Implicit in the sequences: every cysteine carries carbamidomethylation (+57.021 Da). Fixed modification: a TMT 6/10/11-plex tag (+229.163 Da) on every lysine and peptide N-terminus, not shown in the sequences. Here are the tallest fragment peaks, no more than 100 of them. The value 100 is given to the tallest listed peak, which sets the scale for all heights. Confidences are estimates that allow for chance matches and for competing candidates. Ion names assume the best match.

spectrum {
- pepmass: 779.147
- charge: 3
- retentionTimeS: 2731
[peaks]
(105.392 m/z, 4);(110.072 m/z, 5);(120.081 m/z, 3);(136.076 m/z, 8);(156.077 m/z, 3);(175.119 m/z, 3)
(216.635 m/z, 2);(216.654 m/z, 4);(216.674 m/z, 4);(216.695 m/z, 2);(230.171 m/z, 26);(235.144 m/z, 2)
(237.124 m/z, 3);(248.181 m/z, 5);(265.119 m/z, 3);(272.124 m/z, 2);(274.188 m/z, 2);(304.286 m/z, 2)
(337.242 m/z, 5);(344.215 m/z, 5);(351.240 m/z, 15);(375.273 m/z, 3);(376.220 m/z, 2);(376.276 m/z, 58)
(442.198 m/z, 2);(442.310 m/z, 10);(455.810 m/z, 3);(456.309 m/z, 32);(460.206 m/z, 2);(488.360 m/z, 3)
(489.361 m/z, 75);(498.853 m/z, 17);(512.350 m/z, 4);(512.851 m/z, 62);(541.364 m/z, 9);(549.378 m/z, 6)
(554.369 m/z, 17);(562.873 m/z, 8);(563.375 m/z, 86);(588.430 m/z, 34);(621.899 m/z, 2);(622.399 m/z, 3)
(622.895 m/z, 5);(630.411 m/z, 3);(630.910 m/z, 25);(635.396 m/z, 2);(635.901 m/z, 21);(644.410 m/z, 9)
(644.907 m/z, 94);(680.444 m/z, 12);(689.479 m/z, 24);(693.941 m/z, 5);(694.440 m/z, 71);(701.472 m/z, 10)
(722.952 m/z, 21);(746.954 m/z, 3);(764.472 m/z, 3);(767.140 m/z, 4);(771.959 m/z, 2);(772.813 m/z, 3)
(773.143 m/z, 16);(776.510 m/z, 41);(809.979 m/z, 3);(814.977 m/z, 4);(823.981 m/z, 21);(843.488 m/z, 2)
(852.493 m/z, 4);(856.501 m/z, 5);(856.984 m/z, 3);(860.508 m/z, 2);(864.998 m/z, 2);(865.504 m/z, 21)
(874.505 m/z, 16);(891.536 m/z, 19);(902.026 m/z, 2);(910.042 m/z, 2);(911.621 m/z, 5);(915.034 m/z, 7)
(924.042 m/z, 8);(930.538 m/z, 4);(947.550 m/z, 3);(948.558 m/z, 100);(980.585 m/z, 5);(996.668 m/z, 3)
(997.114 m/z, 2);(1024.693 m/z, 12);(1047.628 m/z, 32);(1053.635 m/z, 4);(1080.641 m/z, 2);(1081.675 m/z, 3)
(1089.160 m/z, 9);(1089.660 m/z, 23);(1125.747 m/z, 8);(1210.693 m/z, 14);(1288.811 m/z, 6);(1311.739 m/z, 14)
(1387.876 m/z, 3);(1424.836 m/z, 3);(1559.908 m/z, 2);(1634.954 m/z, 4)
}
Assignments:
m/z 376.28: y1
m/z 489.36: y2
m/z 588.43: y3
m/z 689.48: y4
m/z 776.51: y5
m/z 891.54: y6
m/z 948.56: y7
m/z 1047.63: y8
m/z 1210.69: y9
m/z 1311.74: y10
m/z 1634.95: y13
m/z 344.22: b1
m/z 701.47: b2
m/z 351.24: b2++
m/z 456.31: b4++
m/z 1024.69: b5
m/z 512.85: b5++
m/z 1125.75: b6
m/z 563.38: b6++
m/z 1288.81: b7
m/z 644.91: b7++
m/z 1387.88: b8
m/z 694.44: b8++
m/z 722.95: b9++
m/z 823.98: b11++
m/z 874.51: b12++
m/z 924.04: b13++
m/z 980.59: b14++
m/z 554.37: b6-H2O++
m/z 635.90: b7-H2O++
m/z 771.96: b10-NH3++
m/z 814.98: b11-H2O++
m/z 865.50: b12-H2O++
m/z 915.03: b13-H2O++
m/z 773.14: parent-H2O+++
m/z 237.12: internal-TY-CO
m/z 265.12: internal-TY
m/z 272.12: internal-VGD
m/z 136.08: Y immonium
m/z 230.17: tag ion
First choice: NKPLITYVGDSTVLK (confident, 99%)
Mods: only the fixed ones | Chemical formula: C99[13C]12H186N21[15N]3O29 | Calculated mass: 2334.4131 Da | Intensity explained: 78% | Bonds covered: 13 of 14 | Protein match: Embigin (Emb, O88775) | Position in protein: 165-179 | Observed mass: 2334.419 Da

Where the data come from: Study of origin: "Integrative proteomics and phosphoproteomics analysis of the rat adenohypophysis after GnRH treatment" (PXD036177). organism=Rattus norvegicus. Recorded for this sample: material: adenohypophysis; multiplexed conditions: negative control and GnRH (gonadorelin) treated. The protein sample was treated with trypsin for digestion. Mass spectrometer Q Exactive HF, fragmentation HCD.